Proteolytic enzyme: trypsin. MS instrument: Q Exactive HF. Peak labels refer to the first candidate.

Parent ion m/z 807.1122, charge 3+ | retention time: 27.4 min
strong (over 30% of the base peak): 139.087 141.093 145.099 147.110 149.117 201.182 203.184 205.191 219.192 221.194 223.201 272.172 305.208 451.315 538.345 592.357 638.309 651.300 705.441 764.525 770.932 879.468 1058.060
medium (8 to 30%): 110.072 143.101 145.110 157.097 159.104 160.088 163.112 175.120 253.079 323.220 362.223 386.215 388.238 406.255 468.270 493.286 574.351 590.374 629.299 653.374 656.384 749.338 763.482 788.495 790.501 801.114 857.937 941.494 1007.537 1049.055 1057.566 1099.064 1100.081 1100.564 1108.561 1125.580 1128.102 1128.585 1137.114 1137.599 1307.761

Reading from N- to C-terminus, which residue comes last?
Lysine, symbol K.

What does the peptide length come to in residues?
14 residues.

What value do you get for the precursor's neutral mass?
(m/z − 1.00728) × 3 = 2418.315 Da.

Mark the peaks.
451.315 y1 +K(itraq8), 538.345 y2 +S, 653.374 y3 +D, 879.468 y5 +PE, 656.384 y6++ +K(itraq8), 857.937 y10++, 1007.537 y13++ +SVI, 406.255 b1 +(itraq8)-T, 493.286 b2 +S, 592.357 b3 +V, 705.441 b4 +I, 1108.561 b8, 770.932 b9++ +K(itraq8), 941.494 b12++ +PED, 574.351 b3-H2O, 801.114 parent-H2O+++

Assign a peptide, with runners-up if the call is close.
(itraq8)-TSVIC(cam)GGEK(itraq8)PEDSK(itraq8) (99%)

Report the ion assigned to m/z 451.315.
What appears at m/z 451.315 is y1, namely the last residue (K), charge 1+.

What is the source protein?
Uncharacterized protein (C7M84_002113, A0A423TRS7), residues 397 to 410.

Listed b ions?
b1, b2, b3, b4, b8, b9 and b12.